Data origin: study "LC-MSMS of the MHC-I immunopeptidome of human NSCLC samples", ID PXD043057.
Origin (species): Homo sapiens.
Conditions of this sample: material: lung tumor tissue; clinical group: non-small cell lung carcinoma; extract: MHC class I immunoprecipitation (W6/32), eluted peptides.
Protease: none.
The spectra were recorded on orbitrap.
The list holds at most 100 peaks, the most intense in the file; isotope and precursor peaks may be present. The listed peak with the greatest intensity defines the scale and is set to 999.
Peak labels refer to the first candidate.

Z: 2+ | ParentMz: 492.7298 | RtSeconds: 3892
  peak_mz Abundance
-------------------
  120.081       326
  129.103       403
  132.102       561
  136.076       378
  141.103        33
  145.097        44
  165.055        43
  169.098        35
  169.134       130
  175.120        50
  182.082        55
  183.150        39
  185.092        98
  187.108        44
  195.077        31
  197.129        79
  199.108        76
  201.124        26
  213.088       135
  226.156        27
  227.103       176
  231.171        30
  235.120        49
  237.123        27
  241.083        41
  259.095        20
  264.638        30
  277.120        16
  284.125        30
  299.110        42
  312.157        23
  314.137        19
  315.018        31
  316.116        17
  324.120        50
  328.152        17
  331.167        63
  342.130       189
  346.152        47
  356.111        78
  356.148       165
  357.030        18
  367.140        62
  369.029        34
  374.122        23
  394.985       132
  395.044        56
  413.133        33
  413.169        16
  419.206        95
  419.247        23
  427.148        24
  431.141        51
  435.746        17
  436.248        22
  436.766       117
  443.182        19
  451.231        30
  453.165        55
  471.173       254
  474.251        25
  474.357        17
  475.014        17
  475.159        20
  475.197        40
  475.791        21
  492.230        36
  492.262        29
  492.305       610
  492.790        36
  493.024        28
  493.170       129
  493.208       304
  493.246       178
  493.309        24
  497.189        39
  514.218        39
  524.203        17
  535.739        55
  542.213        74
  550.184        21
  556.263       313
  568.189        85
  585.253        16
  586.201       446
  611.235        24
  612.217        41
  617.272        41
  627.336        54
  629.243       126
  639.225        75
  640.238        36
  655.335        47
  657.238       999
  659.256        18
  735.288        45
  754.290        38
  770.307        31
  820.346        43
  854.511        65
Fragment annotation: 132.102 y1, 185.092 a2, 195.077 b2-H2O, 213.088 b2, 231.171 y2, 284.125 int. DAP, 314.137 a3, 316.116 int. EDA, 324.120 b3-H2O, 342.130 b3, 356.111 int. EED-H2O, 356.148 int. PEE, 374.122 int. EED, 413.169 int. EDAP, 443.182 a4, 453.165 b4-H2O, 471.173 b4, 542.213 int. PEEDA, 568.189 b5-H2O, 586.201 b5, 629.243 a6, 639.225 b6-H2O, 657.238 b6, 754.290 b7
First choice: DPEEDAPVL (confidence 99%)
Modifications: none
Calculated mass: 983.4448 Da
Precursor error: +0.3 ppm
Bond coverage: 7 of 8
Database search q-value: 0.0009
Precursor neutral mass: 983.445 Da
Order not shown by the fragments: D1-P2